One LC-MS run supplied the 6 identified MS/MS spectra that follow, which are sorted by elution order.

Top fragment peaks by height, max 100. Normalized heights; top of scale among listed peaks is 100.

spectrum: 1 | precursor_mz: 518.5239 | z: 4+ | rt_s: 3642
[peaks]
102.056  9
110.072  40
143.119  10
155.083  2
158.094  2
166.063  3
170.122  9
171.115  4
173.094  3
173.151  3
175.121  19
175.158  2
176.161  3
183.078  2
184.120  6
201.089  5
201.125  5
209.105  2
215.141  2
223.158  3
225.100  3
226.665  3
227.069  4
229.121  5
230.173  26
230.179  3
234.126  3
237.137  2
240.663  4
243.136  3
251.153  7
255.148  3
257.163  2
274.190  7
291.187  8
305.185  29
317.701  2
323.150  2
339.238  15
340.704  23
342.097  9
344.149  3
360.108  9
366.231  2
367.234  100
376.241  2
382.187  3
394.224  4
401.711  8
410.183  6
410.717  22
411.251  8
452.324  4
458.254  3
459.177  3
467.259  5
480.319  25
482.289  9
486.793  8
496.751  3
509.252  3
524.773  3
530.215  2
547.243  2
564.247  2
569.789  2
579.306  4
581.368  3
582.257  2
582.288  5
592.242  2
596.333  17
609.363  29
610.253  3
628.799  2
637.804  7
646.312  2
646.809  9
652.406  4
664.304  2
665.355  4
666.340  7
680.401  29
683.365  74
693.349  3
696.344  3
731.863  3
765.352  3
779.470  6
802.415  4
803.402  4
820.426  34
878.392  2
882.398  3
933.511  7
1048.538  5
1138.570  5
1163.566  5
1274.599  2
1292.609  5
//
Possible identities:
#1 (tmt)-HIEAVEDDLHSNAHVR | secure
Fragment ions:
| m/z | ion |
|---|---|
| 102.056 | immonium E |
| 110.072 | immonium H |
| 143.119 | AV-CO internal |
| 158.094 | y1-NH3+ |
| 171.115 | AV internal |
| 173.094 | EA-CO internal |
| 175.121 | y1+ |
| 183.078 | EA-H2O internal |
| 184.120 | b1++ |
| 201.089 | EA internal |
| 201.125 | VE-CO internal |
| 209.105 | AH internal |
| 215.141 | IE-CO internal |
| 223.158 | LH-CO internal |
| 225.100 | HS internal |
| 229.121 | VE internal |
| 230.173 | cleaved tag |
| 237.137 | HV internal |
| 240.663 | b2++ |
| 243.136 | IE internal |
| 251.153 | LH internal |
| 257.163 | y2-NH3+ |
| 274.190 | y2+ |
| 305.185 | b3++ |
| 323.150 | NAH internal |
| 339.238 | a1+ |
| 340.704 | b4++ |
| 342.097 | EDD-H2O internal |
| 344.149 | VED internal |
| 360.108 | EDD internal |
| 367.234 | b1+ |
| 394.224 | y3-NH3+ |
| 401.711 | y7-H2O++ |
| 410.183 | HSNA internal |
| 410.717 | y7++ |
| 411.251 | y3+ |
| 452.324 | a2+ |
| 458.254 | y8-H2O++ |
| 459.177 | VEDD internal |
| 467.259 | y8++ |
| 480.319 | b2+ |
| 482.289 | y4+ |
| 524.773 | y9++ |
| 569.789 | b8++ |
| 579.306 | y5-NH3+ |
| 581.368 | a3+ |
| 582.288 | y10++ |
| 596.333 | y5+ |
| 609.363 | b3+ |
| 637.804 | y11-H2O++ |
| 646.809 | y11++ |
| 652.406 | a4+ |
| 665.355 | y6-H2O+ |
| 666.340 | y6-NH3+ |
| 680.401 | b4+ |
| 683.365 | y6+ |
| 696.344 | y12++ |
| 731.863 | y13++ |
| 779.470 | b5+ |
| 802.415 | y7-H2O+ |
| 803.402 | y7-NH3+ |
| 820.426 | y7+ |
| 933.511 | y8+ |
| 1048.538 | y9+ |
| 1138.570 | b8+ |
| 1163.566 | y10+ |
| 1274.599 | y11-H2O+ |
| 1292.609 | y11+ |

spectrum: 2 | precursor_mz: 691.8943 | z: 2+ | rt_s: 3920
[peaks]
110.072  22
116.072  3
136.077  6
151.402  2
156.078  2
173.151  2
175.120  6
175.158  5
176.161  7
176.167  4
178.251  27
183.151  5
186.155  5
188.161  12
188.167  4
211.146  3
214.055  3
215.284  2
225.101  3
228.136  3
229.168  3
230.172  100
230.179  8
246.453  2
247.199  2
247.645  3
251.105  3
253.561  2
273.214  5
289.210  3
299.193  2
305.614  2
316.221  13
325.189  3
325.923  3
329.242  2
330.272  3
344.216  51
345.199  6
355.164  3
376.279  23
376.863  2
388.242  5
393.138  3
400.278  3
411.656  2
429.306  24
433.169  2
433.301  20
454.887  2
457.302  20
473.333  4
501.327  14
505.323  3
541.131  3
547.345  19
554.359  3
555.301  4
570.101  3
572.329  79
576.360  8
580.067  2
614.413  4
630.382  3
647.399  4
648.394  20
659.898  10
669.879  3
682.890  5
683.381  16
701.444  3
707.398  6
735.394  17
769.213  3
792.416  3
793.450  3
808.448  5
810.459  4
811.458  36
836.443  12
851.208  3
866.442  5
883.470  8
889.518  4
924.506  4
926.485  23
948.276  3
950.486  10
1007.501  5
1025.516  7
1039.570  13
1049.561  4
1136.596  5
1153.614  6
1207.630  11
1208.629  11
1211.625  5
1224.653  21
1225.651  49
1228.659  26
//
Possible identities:
#1 (tmt)-NIDYTNGK(tmt) | secure
Fragment ions:
| m/z | ion |
|---|---|
| 136.077 | immonium Y |
| 230.172 | cleaved tag |
| 316.221 | a1+ |
| 344.216 | b1+ |
| 376.279 | y1+ |
| 429.306 | a2+ |
| 433.301 | y2+ |
| 457.302 | b2+ |
| 547.345 | y3+ |
| 555.301 | b3-NH3+ |
| 572.329 | b3+ |
| 630.382 | y4-H2O+ |
| 648.394 | y4+ |
| 682.890 | precursor-H2O++ |
| 683.381 | precursor-NH3++ |
| 707.398 | a4+ |
| 735.394 | b4+ |
| 793.450 | y5-H2O+ |
| 808.448 | a5+ |
| 811.458 | y5+ |
| 836.443 | b5+ |
| 926.485 | y6+ |
| 950.486 | b6+ |
| 1007.501 | b7+ |
| 1039.570 | y7+ |

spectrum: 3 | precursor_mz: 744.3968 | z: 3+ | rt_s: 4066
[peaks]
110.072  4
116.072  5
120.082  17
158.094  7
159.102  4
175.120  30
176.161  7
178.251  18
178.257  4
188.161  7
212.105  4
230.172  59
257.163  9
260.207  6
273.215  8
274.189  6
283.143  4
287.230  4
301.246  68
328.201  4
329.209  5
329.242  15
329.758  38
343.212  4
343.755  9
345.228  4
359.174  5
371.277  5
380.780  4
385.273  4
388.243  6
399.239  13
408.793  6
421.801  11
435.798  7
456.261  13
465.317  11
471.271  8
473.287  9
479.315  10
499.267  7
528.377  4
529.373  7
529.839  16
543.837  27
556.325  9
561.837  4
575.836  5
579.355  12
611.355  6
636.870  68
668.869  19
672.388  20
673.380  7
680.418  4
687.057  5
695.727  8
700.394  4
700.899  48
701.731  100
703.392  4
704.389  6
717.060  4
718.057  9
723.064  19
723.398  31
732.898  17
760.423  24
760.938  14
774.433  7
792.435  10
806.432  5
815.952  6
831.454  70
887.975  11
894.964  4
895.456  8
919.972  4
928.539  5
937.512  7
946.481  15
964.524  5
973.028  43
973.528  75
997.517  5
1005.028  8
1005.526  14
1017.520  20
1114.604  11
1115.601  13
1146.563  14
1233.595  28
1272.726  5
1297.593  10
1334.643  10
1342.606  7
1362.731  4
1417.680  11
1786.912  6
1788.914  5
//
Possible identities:
#1 (tmt)-VK(tmt)M(ox)TSEADAGFM(ox)QAVR | secure
Fragment ions:
| m/z | ion |
|---|---|
| 120.082 | immonium F |
| 158.094 | y1-NH3+ |
| 175.120 | y1+ |
| 230.172 | cleaved tag |
| 257.163 | y2-NH3+ |
| 274.189 | y2+ |
| 301.246 | a1+ |
| 328.201 | y3-NH3+ |
| 329.242 | b1+ |
| 343.755 | b2++ |
| 345.228 | y3+ |
| 456.261 | y4-NH3+ |
| 473.287 | y4+ |
| 556.325 | y5-CH4SO+ |
| 575.836 | b6++ |
| 611.355 | b7++ |
| 668.869 | b8++ |
| 703.392 | y6-CH4SO+ |
| 704.389 | b9++ |
| 723.064 | precursor-CH4SO+++ |
| 723.398 | precursor-CH4SO+++ iso1 |
| 732.898 | b10++ |
| 806.432 | b11++ |
| 831.454 | y8-CH4SO+ |
| 895.456 | y8+ |
| 946.481 | y9-CH4SO+ |
| 1017.520 | y10-CH4SO+ |
| 1146.563 | y11-CH4SO+ |
| 1233.595 | y12-CH4SO+ |
| 1272.726 | b8-CH4SO+ |
| 1297.593 | y12+ |
| 1334.643 | y13-CH4SO+ |

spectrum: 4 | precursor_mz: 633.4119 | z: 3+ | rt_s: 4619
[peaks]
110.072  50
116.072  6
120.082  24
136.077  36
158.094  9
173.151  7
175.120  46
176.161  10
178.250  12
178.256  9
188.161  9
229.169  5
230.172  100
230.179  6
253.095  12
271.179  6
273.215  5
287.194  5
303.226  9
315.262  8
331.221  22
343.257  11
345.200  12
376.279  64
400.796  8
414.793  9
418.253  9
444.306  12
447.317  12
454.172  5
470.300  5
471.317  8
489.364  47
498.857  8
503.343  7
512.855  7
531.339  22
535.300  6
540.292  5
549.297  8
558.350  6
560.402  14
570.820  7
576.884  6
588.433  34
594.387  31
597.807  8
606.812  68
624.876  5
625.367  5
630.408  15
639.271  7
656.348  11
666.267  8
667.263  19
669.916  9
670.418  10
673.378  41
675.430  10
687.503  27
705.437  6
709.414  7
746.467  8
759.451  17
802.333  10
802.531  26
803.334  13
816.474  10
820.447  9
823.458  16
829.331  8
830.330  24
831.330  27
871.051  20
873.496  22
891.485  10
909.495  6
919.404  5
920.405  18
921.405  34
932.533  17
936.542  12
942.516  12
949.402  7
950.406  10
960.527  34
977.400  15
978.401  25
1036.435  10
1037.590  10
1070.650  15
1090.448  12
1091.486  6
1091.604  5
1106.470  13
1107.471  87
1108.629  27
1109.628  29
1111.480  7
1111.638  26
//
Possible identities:
#1 (tmt)-IQK(tmt)PVQADALK(tmt) | probable
Fragment ions:
| m/z | ion |
|---|---|
| 230.172 | cleaved tag |
| 315.262 | a1+ |
| 343.257 | b1+ |
| 376.279 | y1+ |
| 414.793 | b3++ |
| 471.317 | b2+ |
| 489.364 | y2+ |
| 512.855 | b5++ |
| 560.402 | y3+ |
| 576.884 | b6++ |
| 669.916 | b8++ |
| 670.418 | b8++ iso1 |
| 675.430 | y4+ |
| 705.437 | b9++ |
| 746.467 | y5+ |
| 1070.650 | y8+ |

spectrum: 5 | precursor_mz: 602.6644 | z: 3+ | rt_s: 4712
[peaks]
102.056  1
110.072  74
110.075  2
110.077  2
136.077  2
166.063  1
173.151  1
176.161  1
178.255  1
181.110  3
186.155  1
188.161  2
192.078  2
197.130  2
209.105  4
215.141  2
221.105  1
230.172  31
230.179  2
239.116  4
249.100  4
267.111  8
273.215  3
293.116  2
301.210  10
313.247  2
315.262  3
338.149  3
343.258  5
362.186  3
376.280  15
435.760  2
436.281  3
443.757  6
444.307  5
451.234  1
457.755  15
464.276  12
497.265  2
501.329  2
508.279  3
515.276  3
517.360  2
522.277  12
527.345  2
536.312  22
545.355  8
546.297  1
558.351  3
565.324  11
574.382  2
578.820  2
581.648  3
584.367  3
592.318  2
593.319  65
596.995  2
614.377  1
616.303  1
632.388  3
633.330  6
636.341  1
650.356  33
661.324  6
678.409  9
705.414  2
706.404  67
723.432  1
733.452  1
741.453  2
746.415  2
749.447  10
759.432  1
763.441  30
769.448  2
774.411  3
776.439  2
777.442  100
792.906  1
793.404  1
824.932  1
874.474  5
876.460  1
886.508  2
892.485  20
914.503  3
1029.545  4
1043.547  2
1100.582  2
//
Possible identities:
#1 (tmt)-AYELAHELNC(cam)K(tmt) | secure
Fragment ions:
| m/z | ion |
|---|---|
| 102.056 | immonium E |
| 110.072 | immonium H |
| 136.077 | immonium Y |
| 181.110 | AH-CO internal |
| 209.105 | AH internal |
| 230.172 | cleaved tag |
| 239.116 | HE-CO internal |
| 249.100 | HE-H2O internal |
| 267.111 | HE internal |
| 273.215 | a1+ |
| 293.116 | YE internal |
| 301.210 | b1+ |
| 338.149 | AHE internal |
| 376.280 | y1+ |
| 436.281 | a2+ |
| 451.234 | ELAH internal |
| 457.755 | b6++ |
| 464.276 | b2+ |
| 515.276 | y6++ |
| 522.277 | b7++ |
| 536.312 | y2+ |
| 565.324 | a3+ |
| 578.820 | b8++ |
| 593.319 | b3+ |
| 596.995 | precursor-NH3+++ |
| 633.330 | y3-NH3+ |
| 650.356 | y3+ |
| 678.409 | a4+ |
| 706.404 | b4+ |
| 746.415 | y4-NH3+ |
| 749.447 | a5+ |
| 759.432 | b5-H2O+ |
| 763.441 | y4+ |
| 777.442 | b5+ |
| 874.474 | y5-H2O+ |
| 886.508 | a6+ |
| 892.485 | y5+ |
| 914.503 | b6+ |
| 1029.545 | y6+ |
| 1043.547 | b7+ |
| 1100.582 | y7+ |

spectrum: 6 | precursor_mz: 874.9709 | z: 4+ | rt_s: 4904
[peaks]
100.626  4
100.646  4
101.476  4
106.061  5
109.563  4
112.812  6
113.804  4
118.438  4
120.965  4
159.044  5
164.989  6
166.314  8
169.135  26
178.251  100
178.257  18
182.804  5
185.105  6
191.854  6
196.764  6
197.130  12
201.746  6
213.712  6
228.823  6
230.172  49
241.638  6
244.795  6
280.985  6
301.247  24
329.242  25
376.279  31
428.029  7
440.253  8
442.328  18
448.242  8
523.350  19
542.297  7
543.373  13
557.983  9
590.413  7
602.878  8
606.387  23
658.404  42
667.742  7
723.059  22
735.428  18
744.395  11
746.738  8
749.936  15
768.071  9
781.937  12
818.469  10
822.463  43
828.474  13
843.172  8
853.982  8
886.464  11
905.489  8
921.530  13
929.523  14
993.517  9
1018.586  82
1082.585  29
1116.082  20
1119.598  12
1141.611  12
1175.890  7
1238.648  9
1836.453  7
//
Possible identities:
#1 (tmt)-VITDM(ox)STPDK(tmt)HATGTSNAIPVSEM(ox)FK(tmt) | probable
Fragment ions:
| m/z | ion |
|---|---|
| 230.172 | cleaved tag |
| 301.247 | a1+ |
| 329.242 | b1+ |
| 376.279 | y1+ |
| 442.328 | b2+ |
| 523.350 | y2+ |
| 543.373 | b3+ |
| 606.387 | y3-CH4SO+ |
| 658.404 | b4+ |
| 735.428 | y4-CH4SO+ |
| 744.395 | b17+++ |
| 768.071 | b18+++ |
| 781.937 | b10++ |
| 822.463 | y5-CH4SO+ |
| 828.474 | b6-CH4SO+ |
| 886.464 | y5+ |
| 921.530 | y6-CH4SO+ |
| 929.523 | b7-CH4SO+ |
| 993.517 | b7+ |
| 1018.586 | y7-CH4SO+ |
| 1082.585 | y7+ |
| 1116.082 | b17++ |
| 1141.611 | b9-CH4SO+ |

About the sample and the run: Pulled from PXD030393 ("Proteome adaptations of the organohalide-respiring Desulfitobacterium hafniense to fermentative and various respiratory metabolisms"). The sample comes from Desulfitobacterium hafniense DCB-2. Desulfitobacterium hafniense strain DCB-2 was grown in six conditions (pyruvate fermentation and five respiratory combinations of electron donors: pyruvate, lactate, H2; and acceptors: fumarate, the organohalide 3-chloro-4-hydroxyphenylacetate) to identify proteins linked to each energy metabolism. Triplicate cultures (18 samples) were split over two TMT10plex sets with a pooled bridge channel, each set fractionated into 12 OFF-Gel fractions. Cell pellets sonicated, SDS-solubilised, FASP digestion with Lys-C/trypsin, TMT10plex labelling, pooled, OFF-Gel fractionation into 12 fractions; nano RP C18 LC on Orbitrap Fusion Lumos, top-speed DDA with HCD. Experimental condition: strain: DCB-2; material: cells; extract: OFF-Gel peptide fraction; fraction: 05. Proteins were subjected to digestion with trypsin. The mass spectrometer used was Orbitrap Fusion Lumos, with HCD as the fragmentation method.